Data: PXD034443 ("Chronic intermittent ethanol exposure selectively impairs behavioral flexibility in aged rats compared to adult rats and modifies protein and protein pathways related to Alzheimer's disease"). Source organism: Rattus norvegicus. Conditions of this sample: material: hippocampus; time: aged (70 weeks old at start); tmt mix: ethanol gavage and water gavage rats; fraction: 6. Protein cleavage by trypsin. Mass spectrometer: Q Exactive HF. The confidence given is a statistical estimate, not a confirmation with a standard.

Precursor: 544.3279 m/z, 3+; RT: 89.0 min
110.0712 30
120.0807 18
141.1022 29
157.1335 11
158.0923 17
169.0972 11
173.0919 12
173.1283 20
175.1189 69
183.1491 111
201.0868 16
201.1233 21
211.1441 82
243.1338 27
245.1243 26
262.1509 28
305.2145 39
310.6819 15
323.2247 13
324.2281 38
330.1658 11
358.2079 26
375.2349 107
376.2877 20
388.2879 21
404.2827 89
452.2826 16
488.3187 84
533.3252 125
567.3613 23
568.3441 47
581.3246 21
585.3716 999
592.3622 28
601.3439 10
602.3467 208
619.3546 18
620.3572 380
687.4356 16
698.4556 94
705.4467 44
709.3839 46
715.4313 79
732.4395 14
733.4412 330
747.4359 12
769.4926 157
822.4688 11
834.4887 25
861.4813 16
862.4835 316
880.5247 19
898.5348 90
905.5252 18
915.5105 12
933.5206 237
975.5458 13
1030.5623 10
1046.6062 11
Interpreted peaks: 158.0923: y1-NH3+ | 173.0919: internal EA-CO | 173.1283: internal SL-CO | 175.1189: y1+ | 183.1491: internal LP-CO | 201.0868: internal EA | 201.1233: internal SL | 211.1441: internal LP | 243.1338: internal LE | 245.1243: y2-NH3+ | 262.1509: y2+ | 305.2145: tag ion | 324.2281: internal LPI | 330.1658: internal ESL | 358.2079: y3-NH3+ | 375.2349: y3+ | 376.2877: a1+ | 404.2827: b1+ | 488.3187: y4+ | 533.3252: b2+ | 567.3613: y5-H2O+ | 568.3441: y5-NH3+ | 585.3716: y5+ | 592.3622: a3+ | 602.3467: b3-H2O+ | 620.3572: b3+ | 698.4556: y6+ | 705.4467: a4+ | 715.4313: b4-H2O+ | 733.4412: b4+ | 769.4926: y7+ | 834.4887: a5+ | 862.4835: b5+ | 880.5247: y8-H2O+ | 898.5348: y8+ | 905.5252: a6+ | 915.5105: b6-H2O+ | 933.5206: b6+ | 1046.6062: b7+
First choice: [TMTpro]-VESLEALPILSR
Probability: 99%
Lower-ranked matches: none in contention
Modifications: a TMTpro tag on the N-terminus | Monoisotopic mass: 1629.9626 Da | Mass error: -0.5 ppm | Bonds covered: 11 of 11 | Order not shown by the fragments: none